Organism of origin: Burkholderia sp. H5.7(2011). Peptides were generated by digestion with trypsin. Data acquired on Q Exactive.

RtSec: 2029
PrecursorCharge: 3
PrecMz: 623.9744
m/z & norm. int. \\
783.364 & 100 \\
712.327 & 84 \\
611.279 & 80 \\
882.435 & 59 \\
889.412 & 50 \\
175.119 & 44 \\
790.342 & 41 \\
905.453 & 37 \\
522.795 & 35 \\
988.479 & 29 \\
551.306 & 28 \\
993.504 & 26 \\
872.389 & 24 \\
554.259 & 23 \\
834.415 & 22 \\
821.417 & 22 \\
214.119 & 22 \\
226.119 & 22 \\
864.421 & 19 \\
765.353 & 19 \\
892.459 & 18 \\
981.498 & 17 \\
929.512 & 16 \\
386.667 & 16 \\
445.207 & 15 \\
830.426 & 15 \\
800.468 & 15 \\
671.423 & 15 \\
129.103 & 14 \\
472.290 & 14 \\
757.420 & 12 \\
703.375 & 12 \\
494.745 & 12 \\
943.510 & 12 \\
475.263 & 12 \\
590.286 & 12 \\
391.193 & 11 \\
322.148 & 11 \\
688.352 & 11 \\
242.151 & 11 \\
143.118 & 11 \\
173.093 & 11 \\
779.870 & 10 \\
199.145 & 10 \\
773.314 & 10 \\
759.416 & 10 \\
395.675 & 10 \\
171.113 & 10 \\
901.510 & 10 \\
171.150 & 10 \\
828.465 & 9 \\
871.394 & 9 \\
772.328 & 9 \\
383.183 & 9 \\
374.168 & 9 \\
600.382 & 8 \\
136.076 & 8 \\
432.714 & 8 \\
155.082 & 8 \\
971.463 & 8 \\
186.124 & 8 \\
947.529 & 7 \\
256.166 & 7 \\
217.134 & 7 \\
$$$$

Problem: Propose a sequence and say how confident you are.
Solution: IQGM[Oxidation]NTEVVVATGYTDR
Certainty: very high, 99%
Runners-up: none close

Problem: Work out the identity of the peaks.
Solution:
mz,ion
175.12,y(1)
391.19,y(3)
554.26,y(4)
611.28,y(5)
712.33,y(6)
783.36,y(7)
882.44,y(8)
981.50,y(9)
242.15,b(2)
790.34,b(7)
889.41,b(8)
988.48,b(9)
374.17,y(3)-NH3
765.35,y(7)-H2O
383.18,y(7)-H2O^2
864.42,y(8)-H2O
432.71,y(8)-H2O^2
772.33,b(7)-H2O
773.31,b(7)-NH3
871.39,b(8)-H2O
872.39,b(8)-NH3
143.12,internal-VA-CO
155.08,internal-AT-H2O
171.11,internal-VA
171.15,internal-VV-CO
173.09,internal-AT
199.15,internal-VV
136.08,imm Y

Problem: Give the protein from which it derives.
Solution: OmpA family protein (C5615_20745, A0A095E0M1, Burkholderia cepacia), residues 123 to 139 (other genes whose proteins hold it: 4).

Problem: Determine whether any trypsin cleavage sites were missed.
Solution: None were missed.

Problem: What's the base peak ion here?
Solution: The ion observed at m/z 783.364 is y(7). It represents the last 7 residues (ATGYTDR), charge 1+.

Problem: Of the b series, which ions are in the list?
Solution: b2, b7, b8 and b9.